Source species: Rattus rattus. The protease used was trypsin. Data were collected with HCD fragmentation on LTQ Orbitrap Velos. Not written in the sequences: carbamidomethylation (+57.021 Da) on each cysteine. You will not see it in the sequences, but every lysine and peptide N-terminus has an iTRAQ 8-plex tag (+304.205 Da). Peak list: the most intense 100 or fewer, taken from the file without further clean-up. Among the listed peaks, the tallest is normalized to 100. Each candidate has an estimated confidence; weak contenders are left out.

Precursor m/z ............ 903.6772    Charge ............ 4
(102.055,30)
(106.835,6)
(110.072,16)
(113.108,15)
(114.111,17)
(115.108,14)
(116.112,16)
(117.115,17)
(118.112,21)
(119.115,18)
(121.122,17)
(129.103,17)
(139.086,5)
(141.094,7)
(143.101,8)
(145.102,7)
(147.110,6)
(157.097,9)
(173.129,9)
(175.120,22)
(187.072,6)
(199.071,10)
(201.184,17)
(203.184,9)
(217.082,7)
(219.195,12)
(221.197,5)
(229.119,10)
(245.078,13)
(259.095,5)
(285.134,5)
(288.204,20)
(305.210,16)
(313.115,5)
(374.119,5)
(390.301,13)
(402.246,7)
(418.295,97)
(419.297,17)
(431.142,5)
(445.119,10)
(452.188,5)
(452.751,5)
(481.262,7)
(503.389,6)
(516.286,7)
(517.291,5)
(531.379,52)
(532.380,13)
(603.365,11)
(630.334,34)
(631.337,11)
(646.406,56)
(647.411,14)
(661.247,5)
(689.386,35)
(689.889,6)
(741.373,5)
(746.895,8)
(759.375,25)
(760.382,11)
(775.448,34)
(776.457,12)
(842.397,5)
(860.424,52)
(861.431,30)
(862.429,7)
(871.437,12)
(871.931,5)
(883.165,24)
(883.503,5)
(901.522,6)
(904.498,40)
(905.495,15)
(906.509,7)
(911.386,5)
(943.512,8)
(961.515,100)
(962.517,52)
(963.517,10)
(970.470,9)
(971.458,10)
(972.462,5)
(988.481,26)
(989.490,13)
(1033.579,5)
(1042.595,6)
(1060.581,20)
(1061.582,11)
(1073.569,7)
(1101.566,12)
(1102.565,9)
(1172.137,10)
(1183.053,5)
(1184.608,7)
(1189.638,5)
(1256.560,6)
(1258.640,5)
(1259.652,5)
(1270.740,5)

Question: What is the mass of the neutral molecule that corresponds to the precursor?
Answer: The calculation (m/z − 1.00728) × 4 returns 3610.680 Da.

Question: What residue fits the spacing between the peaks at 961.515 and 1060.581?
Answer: The peaks are 99.066 apart, matching valine (V) with residue mass 99.068.

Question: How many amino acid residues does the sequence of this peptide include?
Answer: 28 amino acid residues.

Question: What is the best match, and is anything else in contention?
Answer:
- IIDEEGVESINDM[Oxidation]FHENAM[Oxidation]LQTENNNLR	99%

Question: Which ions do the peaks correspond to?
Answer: 102.06 Imm-E, 110.07 Imm-H, 113.11 reporter, 114.11 reporter, 115.11 reporter, 116.11 reporter, 117.12 reporter, 118.11 reporter, 119.12 reporter, 121.12 reporter, 129.10 GV-28 internal, 157.10 GV internal, 175.12 y1, 187.07 EG internal, 199.07 ES-18 internal, 217.08 ES internal, 229.12 ID internal, 245.08 DE internal, 259.10 EE internal, 285.13 FH internal, 288.20 y2, 305.21 intact tag, 374.12 DEE internal, 390.30 a1, 402.25 y3, 418.30 b1, 419.30 b1 isotope, 431.14 DEEG internal, 452.19 HENA internal, 503.39 a2, 516.29 y4, 517.29 y4 isotope, 531.38 b2, 532.38 b2 isotope, 630.33 y5, 631.34 y5 isotope, 646.41 b3, 647.41 b3 isotope, 741.37 y6-18, 759.38 y6, 760.38 y6 isotope, 775.45 b4, 776.46 b4 isotope, 842.40 y7-18, 860.42 y7, 861.43 y7 isotope, 862.43 y7 2nd isotope, 943.51 b6-18, 961.52 b6, 962.52 b6 isotope, 963.52 b6 2nd isotope, 970.47 y8-18, 971.46 y8-17, 972.46 y8-17 isotope, 988.48 y8, 989.49 y8 isotope, 1060.58 b7, 1061.58 b7 isotope, 1101.57 y9, 1102.57 y9 isotope, 1184.61 y10-64, 1189.64 b8, 1258.64 b9-18, 1259.65 b9-18 isotope

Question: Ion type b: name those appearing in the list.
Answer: b1, b2, b3, b4, b6, b7 and b8.

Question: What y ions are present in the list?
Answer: y1, y2, y3, y4, y5, y6, y7, y8 and y9.

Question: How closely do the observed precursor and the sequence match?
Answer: Error in ppm: -0.7 (calculated m/z 903.6778).